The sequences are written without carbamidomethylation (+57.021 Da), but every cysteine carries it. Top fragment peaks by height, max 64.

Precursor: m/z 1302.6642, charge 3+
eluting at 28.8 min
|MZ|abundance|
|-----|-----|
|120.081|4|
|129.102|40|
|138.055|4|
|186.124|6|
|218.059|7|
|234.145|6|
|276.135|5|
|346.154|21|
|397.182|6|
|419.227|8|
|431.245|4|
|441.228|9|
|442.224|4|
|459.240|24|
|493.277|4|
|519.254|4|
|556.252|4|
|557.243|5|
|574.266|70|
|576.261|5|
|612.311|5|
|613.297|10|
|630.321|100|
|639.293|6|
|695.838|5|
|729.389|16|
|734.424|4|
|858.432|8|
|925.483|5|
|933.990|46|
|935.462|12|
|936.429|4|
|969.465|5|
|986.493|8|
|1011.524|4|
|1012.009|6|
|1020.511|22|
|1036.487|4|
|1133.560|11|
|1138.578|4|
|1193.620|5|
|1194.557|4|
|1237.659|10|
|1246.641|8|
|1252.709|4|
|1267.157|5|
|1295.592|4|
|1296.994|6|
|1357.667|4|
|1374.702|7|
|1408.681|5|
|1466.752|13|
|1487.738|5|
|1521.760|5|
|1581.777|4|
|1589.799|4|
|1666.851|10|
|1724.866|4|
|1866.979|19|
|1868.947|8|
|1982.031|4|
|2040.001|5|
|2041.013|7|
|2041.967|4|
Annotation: 120.081 = immonium F | 129.102 = y1-H2O | 186.124 = int GK | 218.059 = b2 | 234.145 = y2 | 276.135 = int FQ | 346.154 = b3 | 397.182 = int PNGQ | 419.227 = y4 | 431.245 = a4 | 441.228 = b4-H2O | 459.240 = b4 | 493.277 = int PPANI | 519.254 = int FQKD | 556.252 = b5-H2O | 557.243 = b5-NH3 | 574.266 = b5 | 612.311 = y6-H2O | 613.297 = y6-NH3 | 630.321 = y6 | 639.293 = b12-H2O^2 | 695.838 = b13-H2O^2 | 729.389 = y7 | 858.432 = y8 | 925.483 = y17-NH3^2 | 933.990 = y17^2 | 969.465 = y9-NH3 | 986.493 = y9 | 1020.511 = b18^2 | 1036.487 = b9 | 1133.560 = y10 | 1194.557 = b11 | 1246.641 = y11 | 1295.592 = b12 | 1296.994 = parent-NH3^3 | 1357.667 = y12-NH3 | 1374.702 = y12 | 1408.681 = b13 | 1521.760 = b14 | 1666.851 = y30^2 | 1866.979 = y17 | 2040.001 = b18 | 2041.013 = b18 13C
Top hit: CGKLDPTYTSATLLFQKDPPANIQLFQEVPNGQSK 99%
Mods: only the fixed ones | Monoisotopic mass: 3904.9669 Da | Precursor error: +1.0 ppm | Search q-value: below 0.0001 | Order not fixed by the main ion series: C1-G2, P6-T9, S10-A11, F15-D18, P19-I23, P30-N31, G32-Q33, S34-K35

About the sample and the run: The peptides come from proteins digested with trypsin. Run on Orbitrap Exploris 480.